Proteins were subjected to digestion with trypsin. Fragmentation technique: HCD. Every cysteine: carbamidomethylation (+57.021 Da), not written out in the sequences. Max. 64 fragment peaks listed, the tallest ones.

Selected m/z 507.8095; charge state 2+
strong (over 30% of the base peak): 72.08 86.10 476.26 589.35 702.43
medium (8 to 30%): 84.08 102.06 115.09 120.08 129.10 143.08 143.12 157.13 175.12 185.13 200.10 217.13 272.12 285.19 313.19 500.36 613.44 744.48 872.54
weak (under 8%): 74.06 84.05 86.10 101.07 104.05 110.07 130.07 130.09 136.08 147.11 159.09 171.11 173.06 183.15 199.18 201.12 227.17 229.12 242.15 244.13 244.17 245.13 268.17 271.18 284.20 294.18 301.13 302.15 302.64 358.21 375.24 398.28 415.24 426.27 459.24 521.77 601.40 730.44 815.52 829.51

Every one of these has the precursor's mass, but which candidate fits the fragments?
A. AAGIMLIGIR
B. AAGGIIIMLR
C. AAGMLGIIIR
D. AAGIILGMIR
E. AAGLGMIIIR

Selected: D, AAGIILGMIR. Matched b and y ions stand at 7 for A, 5 for B, 5 for C, 10 for D and 7 for E.

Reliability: 0.99
Peak labels:
  175.12 y1
  476.26 y4
  589.35 y5
  702.43 y6
  815.52 y7
  872.54 y8
  143.08 b2
  200.10 b3
  313.19 b4
  426.27 b5
  271.18 y2-NH3
  459.24 y4-NH3
  115.09 a2
  285.19 a4
  398.28 a5
  143.12 int(GI-CO)
  171.11 int(GI)
  199.18 int(II-CO)
  217.13 int(MI-CO)
  227.17 int(II)
  242.15 int(AGI)
  245.13 int(MI)
  284.20 int(GII)
  302.15 int(LGM)
  415.24 int(ILGM)
  86.10 Imm-L/I
  104.05 Imm-M